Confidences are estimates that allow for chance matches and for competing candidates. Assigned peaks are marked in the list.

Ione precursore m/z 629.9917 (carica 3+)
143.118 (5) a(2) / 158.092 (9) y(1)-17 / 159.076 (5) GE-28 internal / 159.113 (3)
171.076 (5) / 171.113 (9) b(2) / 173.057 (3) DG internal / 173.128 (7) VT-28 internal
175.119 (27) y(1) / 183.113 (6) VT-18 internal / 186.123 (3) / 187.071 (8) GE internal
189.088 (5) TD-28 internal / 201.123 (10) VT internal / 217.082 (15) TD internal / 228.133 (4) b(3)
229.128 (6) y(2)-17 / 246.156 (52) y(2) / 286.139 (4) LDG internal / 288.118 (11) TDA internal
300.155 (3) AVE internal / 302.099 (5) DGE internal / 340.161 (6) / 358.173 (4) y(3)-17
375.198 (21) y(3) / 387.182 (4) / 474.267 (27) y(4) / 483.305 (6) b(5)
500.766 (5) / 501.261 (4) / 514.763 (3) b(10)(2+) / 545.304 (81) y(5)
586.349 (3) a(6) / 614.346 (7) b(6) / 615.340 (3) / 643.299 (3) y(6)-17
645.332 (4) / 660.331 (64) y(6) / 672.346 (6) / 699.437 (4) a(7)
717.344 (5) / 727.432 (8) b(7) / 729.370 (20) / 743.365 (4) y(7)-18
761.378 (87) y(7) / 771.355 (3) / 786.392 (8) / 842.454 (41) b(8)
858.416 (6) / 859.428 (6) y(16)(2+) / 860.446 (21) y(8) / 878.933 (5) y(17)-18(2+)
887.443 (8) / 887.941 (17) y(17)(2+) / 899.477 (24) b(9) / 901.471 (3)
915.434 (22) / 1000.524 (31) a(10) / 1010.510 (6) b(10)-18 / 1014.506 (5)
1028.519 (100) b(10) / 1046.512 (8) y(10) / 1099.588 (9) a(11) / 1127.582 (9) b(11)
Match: IGGVRMLDGEVTDAVEAR
Estimated confidence: firm, 99%
Alternatives: none in contention
Calculated mass: 1886.9520 Da
Precursor mass error: +0.7 ppm
Share of listed intensity explained: 87%
Cleavages seen: 16 of 17
Organism: Equus caballus
Stretches of unproven order: V4-R5

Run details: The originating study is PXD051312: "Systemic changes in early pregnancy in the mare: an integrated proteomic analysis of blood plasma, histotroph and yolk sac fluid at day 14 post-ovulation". Sample from Equus caballus. Plasma lysed in Na2CO3 with inhibitors, sonicated, urea/thiourea denatured, reduced (DTT), alkylated (iodoacetamide), Lys-C/trypsin digested, lipids precipitated with formic acid, desalted; processed in batches of 12; LC-MS/MS on Orbitrap (Exactive Plus / Exploris 480). Enzyme: trypsin. Peptide fragmentation: HCD.